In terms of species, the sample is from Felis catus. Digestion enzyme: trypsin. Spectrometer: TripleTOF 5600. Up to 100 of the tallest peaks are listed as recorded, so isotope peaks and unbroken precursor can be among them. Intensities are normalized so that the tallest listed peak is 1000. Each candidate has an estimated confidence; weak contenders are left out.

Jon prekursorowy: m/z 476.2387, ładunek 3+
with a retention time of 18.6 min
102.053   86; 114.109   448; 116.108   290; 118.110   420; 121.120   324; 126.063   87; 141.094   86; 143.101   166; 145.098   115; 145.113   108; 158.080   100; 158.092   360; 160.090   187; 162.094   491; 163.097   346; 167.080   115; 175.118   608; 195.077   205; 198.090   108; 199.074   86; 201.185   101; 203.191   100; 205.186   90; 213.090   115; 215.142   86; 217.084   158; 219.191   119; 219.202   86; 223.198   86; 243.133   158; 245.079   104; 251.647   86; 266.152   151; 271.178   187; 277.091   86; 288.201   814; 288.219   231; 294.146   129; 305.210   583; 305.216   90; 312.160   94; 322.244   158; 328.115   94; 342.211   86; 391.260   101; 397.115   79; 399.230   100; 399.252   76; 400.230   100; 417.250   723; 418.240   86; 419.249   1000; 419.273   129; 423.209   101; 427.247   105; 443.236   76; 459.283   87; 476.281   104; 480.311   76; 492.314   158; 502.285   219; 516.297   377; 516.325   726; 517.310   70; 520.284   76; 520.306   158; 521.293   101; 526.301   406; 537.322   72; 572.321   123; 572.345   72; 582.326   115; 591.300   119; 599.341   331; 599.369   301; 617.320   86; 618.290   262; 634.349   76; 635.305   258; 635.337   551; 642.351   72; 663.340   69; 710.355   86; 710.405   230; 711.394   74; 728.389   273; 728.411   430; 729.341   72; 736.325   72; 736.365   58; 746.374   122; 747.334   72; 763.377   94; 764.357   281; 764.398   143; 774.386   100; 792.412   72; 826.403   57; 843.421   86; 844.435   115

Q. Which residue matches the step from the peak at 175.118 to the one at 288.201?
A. The gap amounts to 113.083; the matching residue is leucine or isoleucine (L/I) at residue mass 113.084.

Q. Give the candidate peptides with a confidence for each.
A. [+304.2054]-NTDEM[+15.9949]VELR
Assignment confidence: confident

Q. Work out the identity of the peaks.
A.
175.118 y1 +R
288.201 y2 +L
417.250 y3 +E
663.340 y5 +M[+15.9949]V
419.249 b1 +[+304.2054]-N
520.306 b2 +T
635.337 b3 +D
764.357 b4 +E
158.092 y1-NH3
271.178 y2-NH3
399.230 y3-H2O
728.389 y6-CH4SO
774.386 y6-H2O
843.421 y7-CH4SO
502.285 b2-H2O
617.320 b3-H2O
618.290 b3-NH3
746.374 b4-H2O
747.334 b4-NH3
391.260 a1
492.314 a2
305.210 whole tag
114.109 reporter
116.108 reporter
118.110 reporter
121.120 reporter